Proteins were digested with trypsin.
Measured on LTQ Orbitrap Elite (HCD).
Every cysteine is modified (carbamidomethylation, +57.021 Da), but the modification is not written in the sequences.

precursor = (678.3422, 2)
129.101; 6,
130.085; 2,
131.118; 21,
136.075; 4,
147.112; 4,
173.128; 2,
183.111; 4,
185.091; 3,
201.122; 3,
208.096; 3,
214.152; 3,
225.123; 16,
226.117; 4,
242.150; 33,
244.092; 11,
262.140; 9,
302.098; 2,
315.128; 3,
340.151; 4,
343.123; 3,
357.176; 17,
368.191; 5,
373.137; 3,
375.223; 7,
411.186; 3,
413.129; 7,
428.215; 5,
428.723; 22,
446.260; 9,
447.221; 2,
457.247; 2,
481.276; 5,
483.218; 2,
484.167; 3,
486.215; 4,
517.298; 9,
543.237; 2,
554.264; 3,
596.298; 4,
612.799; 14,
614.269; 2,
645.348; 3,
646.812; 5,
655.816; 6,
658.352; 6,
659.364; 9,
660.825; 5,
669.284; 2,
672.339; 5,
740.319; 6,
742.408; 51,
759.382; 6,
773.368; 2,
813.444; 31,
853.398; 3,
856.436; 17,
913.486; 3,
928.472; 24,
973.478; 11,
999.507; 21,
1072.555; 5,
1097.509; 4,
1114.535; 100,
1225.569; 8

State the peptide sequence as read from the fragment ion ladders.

For the precursor at m/z 678.3422 in charge state 2+, the neutral mass is 1354.670 Da.

y series, C-terminal residue first, counted from water plus a proton (19.018):
y1 147.112: +128.094 = K
y2 262.140: +115.028 = D
y3 375.223: +113.083 = L/I
y4 446.260: +71.037 = A
y5 517.298: +71.038 = A
y6 645.348: +128.050 = Q
y7 742.408: +97.060 = P
y8 813.444: +71.036 = A
y9 928.472: +115.028 = D
y10 999.507: +71.035 = A
y11 1114.535: +115.028 = D
Step from the last y ion to MH+: 241.14 = a gap, perhaps L/I + Q

b ladder (N-terminus first), start = proton (1.007):
b2 242.150: +241.143 = a gap, perhaps L/I + Q
b3 357.176: +115.026 = D
b4 428.215: +71.039 = A
b5 543.237: +115.022 = D

These steps get as far as <241.143>DADAPQAALDK, leaving the gaps open. Read L as L or I.

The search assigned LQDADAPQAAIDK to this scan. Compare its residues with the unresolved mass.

LQ weighs 241.143, for the gap of 241.143.
Peptide mass: 1354.673 Da (calculated).

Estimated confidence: confident
Annotation: y1-H2O (129.101), y1-NH3 (130.085), y1 (147.112), a2 (214.152), b2-NH3 (225.123), PQ internal (226.117), b2 (242.150), QD internal (244.092), y2 (262.140), DAD internal (302.098), QDA internal (315.128), b3-NH3 (340.151), b3 (357.176), APQA internal (368.191), DADA internal (373.137), y3 (375.223), b4-NH3 (411.186), b4 (428.215), y4 (446.260), PQAAI internal (481.276), y5 (517.298), b5 (543.237), y12-H2O++ (612.799), y6 (645.348), y7 (742.408), y8 (813.444), y9 (928.472), y10 (999.507), y11-NH3 (1097.509), y11 (1114.535), y12-NH3 (1225.569)